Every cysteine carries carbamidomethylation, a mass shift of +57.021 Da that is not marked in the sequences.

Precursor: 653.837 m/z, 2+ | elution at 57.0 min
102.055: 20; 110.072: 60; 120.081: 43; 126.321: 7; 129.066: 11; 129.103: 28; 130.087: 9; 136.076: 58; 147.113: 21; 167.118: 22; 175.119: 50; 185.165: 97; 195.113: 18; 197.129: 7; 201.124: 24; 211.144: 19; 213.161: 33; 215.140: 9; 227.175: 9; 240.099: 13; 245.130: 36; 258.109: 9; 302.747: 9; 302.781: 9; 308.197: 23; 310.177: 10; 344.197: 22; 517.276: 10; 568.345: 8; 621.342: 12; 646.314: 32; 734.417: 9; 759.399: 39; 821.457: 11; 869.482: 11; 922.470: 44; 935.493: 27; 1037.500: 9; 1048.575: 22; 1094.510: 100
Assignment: VLGDYIENLDR
Probability correct: 0.99
Other candidates: none
Mods: none | Formula: C57H91N15O20 | Calculated monoisotopic mass: 1305.6565 Da | Explained intensity: 49% | Backbone bonds with an ion: 7 of 10 | Protein match: Intermembrane lipid transfer protein Vps13 (Vps13, A1Z713) | Location: 14-24 | Protein's organism: Drosophila melanogaster | Precursor neutral mass: 1305.659 Da
Fragment ions: {"1094.51": "y(9)", "185.17": "a(2)", "136.08": "imm(Y)", "175.12": "y(1)", "922.47": "y(7)", "759.40": "y(6)", "213.16": "b(2)", "646.31": "y(5)", "102.06": "imm(E)", "517.28": "y(4)", "1037.50": "y(8)"}

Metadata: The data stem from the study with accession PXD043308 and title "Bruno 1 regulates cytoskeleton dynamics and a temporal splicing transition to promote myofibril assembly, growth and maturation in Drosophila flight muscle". The sample is from Drosophila melanogaster. The sample: material: flight muscle. Proteins were proteolysed with trypsin. Data were collected with HCD fragmentation on Q Exactive HF.